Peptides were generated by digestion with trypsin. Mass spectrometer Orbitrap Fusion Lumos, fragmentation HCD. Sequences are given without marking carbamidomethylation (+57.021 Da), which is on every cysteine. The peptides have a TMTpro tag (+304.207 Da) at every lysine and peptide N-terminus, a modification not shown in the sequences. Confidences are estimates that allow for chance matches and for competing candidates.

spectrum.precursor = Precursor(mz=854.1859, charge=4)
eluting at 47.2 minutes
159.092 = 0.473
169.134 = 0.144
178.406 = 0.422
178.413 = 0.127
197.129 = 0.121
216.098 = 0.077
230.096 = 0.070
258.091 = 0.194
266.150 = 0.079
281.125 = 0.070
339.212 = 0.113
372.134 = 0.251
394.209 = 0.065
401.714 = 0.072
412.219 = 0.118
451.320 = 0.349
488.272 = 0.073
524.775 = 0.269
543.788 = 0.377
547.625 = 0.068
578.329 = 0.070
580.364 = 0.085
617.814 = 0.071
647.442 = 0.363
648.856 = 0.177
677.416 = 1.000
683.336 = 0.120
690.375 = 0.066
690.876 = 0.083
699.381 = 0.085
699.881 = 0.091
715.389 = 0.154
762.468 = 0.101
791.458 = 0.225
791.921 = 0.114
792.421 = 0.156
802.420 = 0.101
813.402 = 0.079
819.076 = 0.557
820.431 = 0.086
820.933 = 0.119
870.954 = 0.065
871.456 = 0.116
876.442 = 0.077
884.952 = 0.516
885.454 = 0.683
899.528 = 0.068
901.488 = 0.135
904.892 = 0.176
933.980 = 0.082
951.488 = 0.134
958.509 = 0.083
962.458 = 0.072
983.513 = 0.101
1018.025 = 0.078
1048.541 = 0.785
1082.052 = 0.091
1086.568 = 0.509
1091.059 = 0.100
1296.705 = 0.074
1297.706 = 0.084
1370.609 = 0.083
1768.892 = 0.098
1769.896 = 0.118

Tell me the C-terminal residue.
The residue is lysine (K).

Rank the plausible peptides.
CLHSVGQPLTGQGEPVSQWPCNPEK, 99%

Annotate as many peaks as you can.
451.320 is y1+, 580.364 is y2+, 677.416 is y3+, 339.212 is y3++, 791.458 is y4+, 951.488 is y5+, 1048.541 is y6+, 524.775 is y6++, 617.814 is y7++, 578.329 is b2+, 715.389 is b3+, 802.420 is b4+, 401.714 is b4++, 901.488 is b5+, 958.509 is b6+, 1086.568 is b7+, 543.788 is b7++, 1296.705 is b9+, 648.856 is b9++, 699.381 is b10++, 791.921 is b12++, 820.431 is b13++, 1768.892 is b14+, 884.952 is b14++, 690.375 is b10-H2O++, 876.442 is b14-NH3++, 1018.025 is b17-NH3++, 1082.052 is b18-NH3++, 169.134 is internal-PV-CO, 197.129 is internal-PV, 216.098 is internal-SQ, 230.096 is internal-PC-CO, 258.091 is internal-PC, 372.134 is internal-PCN, 412.219 is internal-PVSQ, 159.092 is imm(W), 690.876 is b10-H2O++ iso1, 699.881 is b10++ iso1, 792.421 is b12++ iso1, 820.933 is b13++ iso1, 885.454 is b14++ iso1, 1297.706 is b9+ iso1, 1769.896 is b14+ iso1

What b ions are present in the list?
b2, b3, b4, b5, b6, b7, b9, b10, b12, b13 and b14.